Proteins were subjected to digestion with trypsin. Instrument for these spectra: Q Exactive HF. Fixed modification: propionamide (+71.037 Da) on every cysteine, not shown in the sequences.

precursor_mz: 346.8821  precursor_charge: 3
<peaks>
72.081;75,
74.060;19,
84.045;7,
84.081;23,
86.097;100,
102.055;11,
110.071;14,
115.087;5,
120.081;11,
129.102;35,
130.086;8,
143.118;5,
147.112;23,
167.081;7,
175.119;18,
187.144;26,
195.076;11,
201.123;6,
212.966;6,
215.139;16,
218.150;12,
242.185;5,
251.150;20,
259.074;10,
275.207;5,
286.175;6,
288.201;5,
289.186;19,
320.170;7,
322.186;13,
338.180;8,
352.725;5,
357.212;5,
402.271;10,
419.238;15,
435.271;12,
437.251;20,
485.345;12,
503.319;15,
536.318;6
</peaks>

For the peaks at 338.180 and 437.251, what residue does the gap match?
The gap amounts to 99.071; the matching residue is valine (V) at residue mass 99.068.

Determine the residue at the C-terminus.
That is lysine (K).

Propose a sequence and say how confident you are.
HLSVVTLAAK
Confidence: almost certain

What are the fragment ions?
147.112 is y(1), 74.060 is y(1)²⁺, 218.150 is y(2), 289.186 is y(3), 402.271 is y(4), 503.319 is y(5), 251.150 is b(2), 338.180 is b(3), 437.251 is b(4), 536.318 is b(5), 129.102 is y(1)-H2O, 130.086 is y(1)-NH3, 201.123 is y(2)-NH3, 320.170 is b(3)-H2O, 419.238 is b(4)-H2O, 187.144 is internal TL-CO, 215.139 is internal TL, 286.175 is internal SVV, 357.212 is internal TLAA, 72.081 is immonium V, 84.081 is immonium K-NH3, 86.097 is immonium L/I, 110.071 is immonium H

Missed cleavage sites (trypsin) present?
None present.

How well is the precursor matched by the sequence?
From the calculated m/z, 346.8817, an error of +1.1 ppm follows.